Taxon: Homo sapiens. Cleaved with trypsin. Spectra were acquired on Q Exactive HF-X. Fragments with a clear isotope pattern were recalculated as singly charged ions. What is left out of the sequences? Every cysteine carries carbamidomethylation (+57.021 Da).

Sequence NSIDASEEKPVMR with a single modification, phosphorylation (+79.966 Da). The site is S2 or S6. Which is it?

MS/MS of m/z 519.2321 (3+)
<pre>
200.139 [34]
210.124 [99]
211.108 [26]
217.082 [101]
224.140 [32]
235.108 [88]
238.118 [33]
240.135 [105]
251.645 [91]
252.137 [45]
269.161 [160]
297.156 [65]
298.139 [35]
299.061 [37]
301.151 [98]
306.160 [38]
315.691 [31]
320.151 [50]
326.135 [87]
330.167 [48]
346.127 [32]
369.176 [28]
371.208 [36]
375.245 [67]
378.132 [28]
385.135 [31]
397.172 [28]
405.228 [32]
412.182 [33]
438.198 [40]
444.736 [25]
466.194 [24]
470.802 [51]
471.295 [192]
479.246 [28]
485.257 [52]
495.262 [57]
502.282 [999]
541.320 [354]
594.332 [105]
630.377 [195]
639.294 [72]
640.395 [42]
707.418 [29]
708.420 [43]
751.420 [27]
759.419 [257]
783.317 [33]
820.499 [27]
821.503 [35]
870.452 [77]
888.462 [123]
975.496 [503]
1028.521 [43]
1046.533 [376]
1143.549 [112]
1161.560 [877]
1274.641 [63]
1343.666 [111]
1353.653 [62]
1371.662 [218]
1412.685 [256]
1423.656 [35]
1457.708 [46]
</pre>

site: S2 | peptide: NS[Phospho]IDASEEKPVMR. What is seen for y_8 at 975.496, y_9 at 1046.533 and y_10 at 1161.560 fits S2 and does not fit S6.

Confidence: near certain
Peak labels: y_4 502.282, y_10 1161.560, y_8 975.496, y_9 1046.533, y_6 759.419, y_5 630.377, y_7 888.462, y_10-H2O 1143.549, y_12-H3PO4 1343.666, int SE 217.082, y_4^2 251.645, y_7-H2O 870.452, b_3-H3PO4 297.156, y_11 1274.641, y_4-NH3 485.257, y_9-H2O 1028.521, y_2 306.160, y_6-H2O^2 371.208, b_4-H3PO4 412.182, int SEE 346.127, y_3 405.228, y_5^2 315.691, y_8-H2O^2 479.246, y_7^2 444.736